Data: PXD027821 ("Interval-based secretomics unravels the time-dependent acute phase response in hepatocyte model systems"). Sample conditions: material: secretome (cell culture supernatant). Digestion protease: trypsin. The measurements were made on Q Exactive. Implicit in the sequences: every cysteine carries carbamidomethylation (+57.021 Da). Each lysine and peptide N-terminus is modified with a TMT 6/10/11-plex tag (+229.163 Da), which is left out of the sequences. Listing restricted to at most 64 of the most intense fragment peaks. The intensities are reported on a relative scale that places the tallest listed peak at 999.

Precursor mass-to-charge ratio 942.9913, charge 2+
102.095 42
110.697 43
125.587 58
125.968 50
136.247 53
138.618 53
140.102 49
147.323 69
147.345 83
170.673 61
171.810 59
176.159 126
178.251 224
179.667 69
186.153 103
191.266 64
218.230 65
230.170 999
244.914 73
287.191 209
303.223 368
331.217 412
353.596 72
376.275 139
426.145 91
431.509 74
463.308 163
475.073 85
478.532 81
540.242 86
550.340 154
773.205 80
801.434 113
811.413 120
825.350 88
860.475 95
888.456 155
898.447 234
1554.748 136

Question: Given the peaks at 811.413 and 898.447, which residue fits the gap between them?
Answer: That is a gap of 87.034, so it matches serine (S) (residue mass 87.032).

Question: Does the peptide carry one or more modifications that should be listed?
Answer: None to report.

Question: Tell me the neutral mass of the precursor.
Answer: It comes to 1883.968 Da, via (m/z − 1.00728) × 2.

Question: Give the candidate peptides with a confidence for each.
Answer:
  TPTSGQSVSTCSSK - near certain, 99%

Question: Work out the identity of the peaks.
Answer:
y1: 376.275
y2: 463.308
y3: 550.340
y5: 811.413
y6: 898.447
y13: 1554.748
b1: 331.217
b6: 801.434
b7: 888.456
a1: 303.223
intact tag: 230.170

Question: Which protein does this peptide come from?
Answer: UPF0711 protein C18orf21 (C18orf21, Q32NC0), residues 165 to 178.

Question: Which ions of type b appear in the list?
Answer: b1, b6 and b7.

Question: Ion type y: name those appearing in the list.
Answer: y1, y2, y3, y5, y6 and y13.

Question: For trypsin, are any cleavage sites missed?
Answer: Missed sites: 0.